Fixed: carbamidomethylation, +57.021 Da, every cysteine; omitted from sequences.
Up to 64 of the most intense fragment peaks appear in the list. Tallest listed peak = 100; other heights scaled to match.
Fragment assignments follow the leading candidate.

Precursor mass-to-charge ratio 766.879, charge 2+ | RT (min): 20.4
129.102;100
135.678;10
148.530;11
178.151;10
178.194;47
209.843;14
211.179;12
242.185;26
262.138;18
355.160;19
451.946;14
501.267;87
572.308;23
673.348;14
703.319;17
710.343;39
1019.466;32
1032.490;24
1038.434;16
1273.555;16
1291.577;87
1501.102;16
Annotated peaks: y1-H2O (129.10), b2 (242.19), y2 (262.14), internal PAAD (355.16), y5 (501.27), y6 (572.31), y7 (673.35), y16 2+ (710.34), y11 (1019.47), b12 (1032.49), y15-H2O (1273.56), y15 (1291.58)
Matches:
- LKGSGASSGDTAPAADK	90%
Mods: none
Theoretical neutral mass: 1531.7478 Da
Explained intensity: 74%
Backbone bonds with an ion: 7 of 16
Measured neutral mass: 1531.743 Da

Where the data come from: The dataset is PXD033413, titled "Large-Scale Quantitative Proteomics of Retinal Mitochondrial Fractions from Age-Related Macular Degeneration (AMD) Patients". Species of origin: Homo sapiens. Sample conditions: material: retinal pigment epithelium, organelle-enriched fraction; clinical group: no AMD (Minnesota Grading System stage 1). Peptides were produced with trypsin as the protease. The mass spectrometer used for acquisition was Orbitrap Fusion Lumos.